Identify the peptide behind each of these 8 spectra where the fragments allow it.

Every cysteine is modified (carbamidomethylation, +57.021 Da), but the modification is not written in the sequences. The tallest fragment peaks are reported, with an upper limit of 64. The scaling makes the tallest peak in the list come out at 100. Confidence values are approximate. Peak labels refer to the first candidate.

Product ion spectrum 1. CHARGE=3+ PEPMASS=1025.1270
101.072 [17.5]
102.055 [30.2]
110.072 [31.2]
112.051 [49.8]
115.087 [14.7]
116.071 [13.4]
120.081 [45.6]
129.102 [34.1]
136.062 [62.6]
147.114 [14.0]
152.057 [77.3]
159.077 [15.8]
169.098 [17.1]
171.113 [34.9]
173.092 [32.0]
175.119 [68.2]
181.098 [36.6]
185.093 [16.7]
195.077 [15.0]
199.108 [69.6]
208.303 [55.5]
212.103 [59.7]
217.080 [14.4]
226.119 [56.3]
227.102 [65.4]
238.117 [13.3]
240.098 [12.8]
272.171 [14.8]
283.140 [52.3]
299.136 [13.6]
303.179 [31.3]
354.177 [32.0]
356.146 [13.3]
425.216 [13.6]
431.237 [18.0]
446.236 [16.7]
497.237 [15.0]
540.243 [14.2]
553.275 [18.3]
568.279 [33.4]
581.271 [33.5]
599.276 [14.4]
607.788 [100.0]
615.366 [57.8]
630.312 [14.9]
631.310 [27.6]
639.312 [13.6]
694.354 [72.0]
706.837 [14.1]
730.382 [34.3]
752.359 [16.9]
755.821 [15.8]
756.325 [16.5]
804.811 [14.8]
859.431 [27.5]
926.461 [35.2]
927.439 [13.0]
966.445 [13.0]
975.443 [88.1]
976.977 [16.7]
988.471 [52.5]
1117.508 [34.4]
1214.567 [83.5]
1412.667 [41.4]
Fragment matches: 101.072 (immonium Q) | 102.055 (immonium E) | 175.119 (y1) | 283.140 (internal PNA) | 303.179 (y2) | 354.177 (internal PNAA) | 356.146 (internal PEE) | 425.216 (internal PNAAA) | 431.237 (y3) | 497.237 (b5) | 553.275 (internal PNAAAQ) | 568.279 (b6) | 599.276 (y10-NH3 2+) | 607.788 (y10 2+) | 615.366 (y5) | 639.312 (b7) | 706.837 (y12 2+) | 730.382 (y6) | 859.431 (y7) | 988.471 (y8) | 1117.508 (y9) | 1214.567 (y10) | 1412.667 (y12)
Hits: {"VDPNAAAQQAVS[+79.9663]QTAEPTPEEEDALQQR": "65%", "VDPNAAAQQAVSQT[+79.9663]AEPTPEEEDALQQR": "30%"}
Same sequence; the site is what is uncertain.
Protein match: Vacuolar protein-sorting-associated protein 46 (NCU01854, V5IP73)

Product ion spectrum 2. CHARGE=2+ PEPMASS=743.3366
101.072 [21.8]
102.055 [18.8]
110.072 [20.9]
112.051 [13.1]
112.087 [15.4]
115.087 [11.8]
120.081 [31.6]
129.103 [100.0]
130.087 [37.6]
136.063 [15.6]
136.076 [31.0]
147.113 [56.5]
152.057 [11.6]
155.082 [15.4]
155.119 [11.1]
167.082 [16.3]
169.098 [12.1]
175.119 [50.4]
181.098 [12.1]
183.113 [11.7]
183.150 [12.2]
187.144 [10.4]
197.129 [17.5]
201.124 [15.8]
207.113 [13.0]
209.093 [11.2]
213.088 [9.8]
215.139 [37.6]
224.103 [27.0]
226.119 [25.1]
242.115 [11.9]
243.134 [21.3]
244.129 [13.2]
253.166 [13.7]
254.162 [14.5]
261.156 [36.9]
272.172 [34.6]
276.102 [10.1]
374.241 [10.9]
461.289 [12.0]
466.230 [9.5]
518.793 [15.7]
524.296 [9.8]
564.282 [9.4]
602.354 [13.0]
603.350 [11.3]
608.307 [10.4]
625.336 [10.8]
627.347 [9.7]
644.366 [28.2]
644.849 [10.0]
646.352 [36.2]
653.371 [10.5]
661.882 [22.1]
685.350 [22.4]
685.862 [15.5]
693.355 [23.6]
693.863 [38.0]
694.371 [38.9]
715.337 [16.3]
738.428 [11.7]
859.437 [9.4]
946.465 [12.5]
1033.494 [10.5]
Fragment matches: 102.055 (immonium E) | 129.103 (y1-H2O) | 130.087 (y1-NH3) | 147.113 (y1) | 155.082 (b2-H2O) | 242.115 (b3-H3PO4) | 461.289 (y3) | 608.307 (y11-H3PO4 2+) | 859.437 (y7) | 946.465 (y8) | 1033.494 (y9)
Hits: {"ATS[+79.9663]LSSGPEDWKK": "60%", "AT[+79.9663]SLSSGPEDWKK": "20%", "ATSLS[+79.9663]SGPEDWKK": "10%"}
Same sequence; the site is what is uncertain.
Protein match: ATP-dependent RNA helicase dhh1 (drh-10, Q7S5D9)

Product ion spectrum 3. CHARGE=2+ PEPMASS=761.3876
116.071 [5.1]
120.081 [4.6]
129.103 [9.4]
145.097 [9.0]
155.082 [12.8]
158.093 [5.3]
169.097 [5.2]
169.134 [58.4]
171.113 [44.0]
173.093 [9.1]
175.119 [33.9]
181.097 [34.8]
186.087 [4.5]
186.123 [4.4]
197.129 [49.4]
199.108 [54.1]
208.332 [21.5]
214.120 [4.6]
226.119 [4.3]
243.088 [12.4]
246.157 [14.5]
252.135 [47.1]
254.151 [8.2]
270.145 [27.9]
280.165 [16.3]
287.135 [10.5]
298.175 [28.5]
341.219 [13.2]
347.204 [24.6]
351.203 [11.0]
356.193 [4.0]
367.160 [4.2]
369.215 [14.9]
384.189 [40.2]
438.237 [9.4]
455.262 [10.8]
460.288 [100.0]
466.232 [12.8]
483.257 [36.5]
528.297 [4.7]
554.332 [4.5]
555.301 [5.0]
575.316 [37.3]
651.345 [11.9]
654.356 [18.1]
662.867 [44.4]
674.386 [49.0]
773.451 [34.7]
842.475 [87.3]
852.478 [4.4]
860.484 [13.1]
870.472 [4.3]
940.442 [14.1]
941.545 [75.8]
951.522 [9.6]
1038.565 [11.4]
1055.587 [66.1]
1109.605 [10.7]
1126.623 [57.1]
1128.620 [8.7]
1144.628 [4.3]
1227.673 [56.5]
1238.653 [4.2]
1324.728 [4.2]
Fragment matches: 145.097 (internal TA-CO) | 155.082 (internal TA-H2O) | 158.093 (y1-NH3) | 169.134 (a2) | 171.113 (internal PT-CO) | 173.093 (internal TA) | 175.119 (y1) | 181.097 (internal PT-H2O) | 186.087 (internal AN) | 186.123 (internal NV-CO) | 197.129 (b2) | 199.108 (internal PT) | 214.120 (internal NV) | 246.157 (y2) | 252.135 (internal PTA-H2O) | 270.145 (internal PTA) | 280.165 (b3-H2O) | 287.135 (internal TAN) | 298.175 (b3) | 341.219 (a4) | 347.204 (y3) | 351.203 (b4-H2O) | 369.215 (b4) | 384.189 (internal PTAN) | 455.262 (a5) | 460.288 (y4) | 466.232 (b5-NH3) | 483.257 (b5) | 528.297 (y10-H3PO4 2+) | 575.316 (y5) | 651.345 (b7-H3PO4) | 662.867 (y13-H3PO4 2+) | 674.386 (y6) | 773.451 (y7) | 842.475 (y8-H3PO4) | 940.442 (y8) | 941.545 (y9-H3PO4) | 1055.587 (y10-H3PO4) | 1126.623 (y11-H3PO4) | 1227.673 (y12-H3PO4) | 1324.728 (y13-H3PO4)
Hits: {"VPTANVS[+79.9663]VVDLTAR": "99%"}
Calculated monoisotopic mass: 1520.7600 Da
Mass error: +0.4 ppm
Protein match: Glyceraldehyde-3-phosphate dehydrogenase (gpd-1, P54118)

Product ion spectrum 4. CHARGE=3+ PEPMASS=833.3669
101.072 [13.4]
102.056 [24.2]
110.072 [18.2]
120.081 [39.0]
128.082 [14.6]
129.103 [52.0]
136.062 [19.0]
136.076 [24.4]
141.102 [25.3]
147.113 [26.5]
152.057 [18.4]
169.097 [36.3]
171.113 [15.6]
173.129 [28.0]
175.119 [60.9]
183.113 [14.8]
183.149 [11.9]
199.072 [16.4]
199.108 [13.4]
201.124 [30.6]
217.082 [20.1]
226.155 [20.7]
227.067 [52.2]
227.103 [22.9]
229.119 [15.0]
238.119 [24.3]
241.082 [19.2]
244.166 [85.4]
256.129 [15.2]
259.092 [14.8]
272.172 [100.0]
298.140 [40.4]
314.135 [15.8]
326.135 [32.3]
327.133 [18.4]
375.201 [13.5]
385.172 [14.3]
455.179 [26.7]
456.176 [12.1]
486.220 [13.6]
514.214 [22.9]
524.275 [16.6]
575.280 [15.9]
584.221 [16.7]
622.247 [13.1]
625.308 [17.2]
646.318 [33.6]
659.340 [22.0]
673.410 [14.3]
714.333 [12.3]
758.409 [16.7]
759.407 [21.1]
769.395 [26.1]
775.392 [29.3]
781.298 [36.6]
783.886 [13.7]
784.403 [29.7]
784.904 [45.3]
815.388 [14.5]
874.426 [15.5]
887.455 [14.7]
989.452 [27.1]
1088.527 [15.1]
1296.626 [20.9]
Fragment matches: 101.072 (immonium Q) | 102.056 (immonium E) | 120.081 (b2-H2O 2+) | 175.119 (y1) | 375.201 (y3) | 486.220 (y9-H2O 2+) | 575.280 (y5) | 646.318 (y6) | 714.333 (b6) | 759.407 (y7) | 815.388 (b7) | 874.426 (y8) | 989.452 (y9) | 1088.527 (y10)
Hits: {"KQAQEETST[+79.9663]PTEVDDIAAEAER": "55%", "KQAQEETS[+79.9663]TPTEVDDIAAEAER": "25%", "KQAQEETSTPT[+79.9663]EVDDIAAEAER": "5%"}
Same sequence; the site is what is uncertain.
Protein match: RNA helicase (NCU05802, Q7S5P1)

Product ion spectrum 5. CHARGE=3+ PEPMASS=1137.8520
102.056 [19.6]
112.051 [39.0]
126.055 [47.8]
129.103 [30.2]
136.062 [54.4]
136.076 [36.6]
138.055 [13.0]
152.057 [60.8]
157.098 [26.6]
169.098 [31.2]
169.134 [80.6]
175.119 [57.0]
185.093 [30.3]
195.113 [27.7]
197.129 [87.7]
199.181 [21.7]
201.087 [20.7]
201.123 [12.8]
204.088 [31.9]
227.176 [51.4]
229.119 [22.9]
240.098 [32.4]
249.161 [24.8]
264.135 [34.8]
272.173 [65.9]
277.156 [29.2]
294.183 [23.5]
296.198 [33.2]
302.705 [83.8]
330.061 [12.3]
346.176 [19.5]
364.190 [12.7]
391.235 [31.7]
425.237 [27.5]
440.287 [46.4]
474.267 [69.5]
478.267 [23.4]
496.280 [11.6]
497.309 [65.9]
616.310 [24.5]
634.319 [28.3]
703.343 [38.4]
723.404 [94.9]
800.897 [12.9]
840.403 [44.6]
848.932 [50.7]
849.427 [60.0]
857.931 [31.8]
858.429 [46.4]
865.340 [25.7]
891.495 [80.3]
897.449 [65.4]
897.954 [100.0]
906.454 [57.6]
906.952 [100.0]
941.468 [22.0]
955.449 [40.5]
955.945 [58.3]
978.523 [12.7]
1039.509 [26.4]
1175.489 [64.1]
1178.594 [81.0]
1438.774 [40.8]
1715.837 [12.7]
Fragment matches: 102.056 (immonium E) | 129.103 (y1-H2O) | 240.098 (b2-NH3) | 249.161 (y5 2+) | 440.287 (y4) | 497.309 (y5) | 723.404 (y7) | 857.931 (y17-NH3 2+) | 858.429 (y17-NH3 2+ 13C) | 891.495 (y9) | 978.523 (y10)
Hits: {"QQET[+79.9663]NGEKAESETPAPVVEAEESPAPEGPPVK": "30%", "QQETNGEKAESET[+79.9663]PAPVVEAEESPAPEGPPVK": "20%", "QQETNGEKAES[+79.9663]ETPAPVVEAEESPAPEGPPVK": "5%"}
Same sequence; the site is what is uncertain.

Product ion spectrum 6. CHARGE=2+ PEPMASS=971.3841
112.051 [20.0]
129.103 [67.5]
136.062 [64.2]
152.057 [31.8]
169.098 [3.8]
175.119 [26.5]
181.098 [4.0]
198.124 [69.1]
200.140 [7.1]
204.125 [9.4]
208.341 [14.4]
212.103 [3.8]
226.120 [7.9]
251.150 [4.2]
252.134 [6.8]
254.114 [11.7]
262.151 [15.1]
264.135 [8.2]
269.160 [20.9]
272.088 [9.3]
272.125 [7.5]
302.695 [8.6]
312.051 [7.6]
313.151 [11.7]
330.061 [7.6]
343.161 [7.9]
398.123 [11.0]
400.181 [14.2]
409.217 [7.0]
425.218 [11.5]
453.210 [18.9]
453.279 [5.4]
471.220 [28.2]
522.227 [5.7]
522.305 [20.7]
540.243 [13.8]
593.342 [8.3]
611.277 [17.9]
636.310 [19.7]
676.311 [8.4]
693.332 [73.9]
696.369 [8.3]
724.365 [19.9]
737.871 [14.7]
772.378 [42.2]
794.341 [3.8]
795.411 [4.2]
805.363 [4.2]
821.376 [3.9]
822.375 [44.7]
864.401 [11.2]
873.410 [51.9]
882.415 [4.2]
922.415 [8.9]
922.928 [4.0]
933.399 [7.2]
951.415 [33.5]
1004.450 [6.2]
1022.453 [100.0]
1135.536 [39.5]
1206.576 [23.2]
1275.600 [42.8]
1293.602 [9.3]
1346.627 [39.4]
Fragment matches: 175.119 (y1) | 200.140 (internal KA) | 212.103 (internal PN) | 262.151 (y2) | 272.088 (b3-H3PO4) | 400.181 (b4-H3PO4) | 425.218 (y3) | 471.220 (b5-H3PO4) | 522.227 (y4-NH3) | 636.310 (y5) | 676.311 (y6-NH3) | 693.332 (y6) | 737.871 (y14-H3PO4 2+) | 822.375 (y7) | 933.399 (y8-H2O) | 951.415 (y8) | 1004.450 (y9-H2O) | 1022.453 (y9) | 1135.536 (y10) | 1206.576 (y11) | 1275.600 (y12-H3PO4) | 1346.627 (y13-H3PO4)
Hits: {"S[+79.9663]DSKAS[+79.9663]AIAEEGPNYSR": "65%", "SDS[+79.9663]KAS[+79.9663]AIAEEGPNYSR": "30%"}
Same sequence; the site is what is uncertain.
Protein match: AB hydrolase-1 domain-containing protein (NCU11287, A7UWH6)

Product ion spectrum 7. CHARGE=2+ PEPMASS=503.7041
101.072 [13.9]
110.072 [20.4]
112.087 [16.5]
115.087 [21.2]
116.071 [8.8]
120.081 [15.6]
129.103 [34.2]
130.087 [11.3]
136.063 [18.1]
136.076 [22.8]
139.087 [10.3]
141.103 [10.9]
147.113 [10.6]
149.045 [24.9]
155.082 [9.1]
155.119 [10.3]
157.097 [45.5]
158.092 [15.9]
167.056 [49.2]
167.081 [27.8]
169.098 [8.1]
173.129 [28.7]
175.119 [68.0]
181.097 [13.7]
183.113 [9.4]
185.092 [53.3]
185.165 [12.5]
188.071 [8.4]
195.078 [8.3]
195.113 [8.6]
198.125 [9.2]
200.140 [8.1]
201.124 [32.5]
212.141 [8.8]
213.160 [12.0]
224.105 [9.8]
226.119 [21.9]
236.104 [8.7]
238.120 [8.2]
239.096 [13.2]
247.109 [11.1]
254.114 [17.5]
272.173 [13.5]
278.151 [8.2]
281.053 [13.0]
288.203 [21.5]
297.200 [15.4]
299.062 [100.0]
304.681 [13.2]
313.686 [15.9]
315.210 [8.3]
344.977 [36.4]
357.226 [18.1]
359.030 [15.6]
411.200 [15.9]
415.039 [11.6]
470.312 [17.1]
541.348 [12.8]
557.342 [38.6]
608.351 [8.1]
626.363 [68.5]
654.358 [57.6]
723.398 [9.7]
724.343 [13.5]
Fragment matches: 112.087 (immonium R-NH3) | 157.097 (a2) | 158.092 (y1-NH3) | 167.081 (b2-H2O) | 175.119 (y1) | 185.092 (b2) | 254.114 (b3-H3PO4) | 288.203 (y2) | 357.226 (y3-H3PO4) | 411.200 (y7-H3PO4 2+) | 470.312 (y4-H3PO4) | 557.342 (y5-H3PO4) | 724.343 (y6-H3PO4)
Hits: {"SPS[+79.9663]SLS[+79.9663]LR": "90%"}
Calculated monoisotopic mass: 1005.3933 Da
Mass error: +0.3 ppm
Protein match: Uncharacterized protein (NCU01729, V5IN99)

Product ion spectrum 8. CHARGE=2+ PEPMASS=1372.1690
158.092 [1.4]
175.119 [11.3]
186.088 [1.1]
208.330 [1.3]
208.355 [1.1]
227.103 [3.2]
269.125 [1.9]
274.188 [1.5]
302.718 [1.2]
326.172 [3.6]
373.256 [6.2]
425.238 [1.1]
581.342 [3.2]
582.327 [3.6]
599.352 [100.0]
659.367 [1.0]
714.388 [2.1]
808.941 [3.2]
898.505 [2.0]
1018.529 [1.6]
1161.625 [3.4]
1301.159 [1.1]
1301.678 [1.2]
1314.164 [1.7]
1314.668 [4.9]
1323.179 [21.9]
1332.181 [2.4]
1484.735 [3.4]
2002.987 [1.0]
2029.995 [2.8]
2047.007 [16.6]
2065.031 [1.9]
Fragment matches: 158.092 (a2) | 175.119 (y1) | 186.088 (b2) | 227.103 (internal PE) | 269.125 (b3-H2O) | 274.188 (y2) | 326.172 (internal IDP) | 373.256 (y3) | 425.238 (internal PEVV) | 581.342 (y5-H2O) | 582.327 (y5-NH3) | 599.352 (y5) | 659.367 (y12-H3PO4 2+) | 714.388 (y6) | 808.941 (y15-H3PO4 2+) | 898.505 (y8) | 1161.625 (y11-H3PO4) | 1323.179 (prec-H3PO4 2+) | 1484.735 (b14) | 2047.007 (b20-H3PO4)
Hits: {"NATLAAEQTEGLERPPS[+79.9663]AIDPEVVR": "90%"}
Calculated monoisotopic mass: 2742.3226 Da
Mass error: +0.3 ppm
Protein match: Bud site selection protein 7 (NCU04511, Q7RY52)

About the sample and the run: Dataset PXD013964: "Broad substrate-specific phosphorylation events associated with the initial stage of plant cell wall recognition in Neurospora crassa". Sample from Neurospora crassa. The proteins had been digested by trypsin. Spectrometer: Q Exactive.